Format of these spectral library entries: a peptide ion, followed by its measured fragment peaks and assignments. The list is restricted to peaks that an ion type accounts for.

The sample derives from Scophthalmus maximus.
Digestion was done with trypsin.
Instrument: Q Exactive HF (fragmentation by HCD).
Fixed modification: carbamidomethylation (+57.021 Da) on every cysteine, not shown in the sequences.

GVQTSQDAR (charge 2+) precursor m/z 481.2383
129.102|100% a2
157.097|33% b2
175.119|9% y1
198.087|1% SQ-H2O internal
202.119|3% QT-CO internal
212.104|6% QT-H2O internal
216.097|2% SQ internal
228.134|2% VQ internal
230.114|6% QT internal
246.156|48% y2
257.162|2% a3
280.126|7% y5-NH3^2+
285.156|11% b3
288.641|5% y5^2+
330.654|1% y6-NH3^2+
339.163|2% y6^2+
361.183|13% y3
394.188|48% y7-H2O^2+
403.195|4% y7^2+
489.239|11% y4
559.251|5% y5-NH3
576.273|40% y5
659.309|5% y6-H2O
677.321|85% y6
769.352|2% b8-H2O
788.357|27% y7-NH3
805.380|51% y7
Reliability: confident

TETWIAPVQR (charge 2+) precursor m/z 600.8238
159.092|21% W immonium
175.119|24% y1
203.102|25% a2
231.097|41% b2
314.135|13% b3-H2O
332.145|24% b3
499.301|53% y4
500.215|16% b4-H2O
518.226|13% b4
570.337|100% y5
591.813|9% precursor-H2O^2+
683.420|89% y6
869.504|58% y7
970.547|32% y8
Reliability: confident

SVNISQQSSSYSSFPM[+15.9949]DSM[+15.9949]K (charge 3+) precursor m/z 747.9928
120.081|49% F immonium
136.076|55% Y immonium
147.113|4% y1
159.113|37% a2
187.108|22% b2
200.140|11% NI-CO internal
216.097|8% SQ internal
228.134|8% NI internal
301.151|37% b3
338.655|5% y6-CH4SO^2+
344.156|6% SQQ internal
360.123|3% PM[+15.9949]D internal
370.651|36% y6^2+
381.178|6% y3
386.240|7% a4
414.235|13% b4
431.189|3% SQQS internal
444.184|9% y7^2+
496.205|5% y4
501.270|5% b5
611.319|3% b6-H2O
612.301|12% b6-NH3
629.324|3% b6
643.245|4% y5
676.297|44% y6-CH4SO
722.298|4% y6-H2O
740.294|100% y6
757.380|10% b7
823.365|8% y7-CH4SO
844.411|4% b8
887.361|16% y7
910.401|9% y8-CH4SO
913.443|3% b9-H2O
931.440|3% b9
974.397|18% y8
997.428|13% y9-CH4SO
1000.466|9% b10-H2O
1018.491|5% b10
1061.428|26% y9
1224.496|7% y10
1311.527|5% y11
1485.593|4% y13
Reliability: confident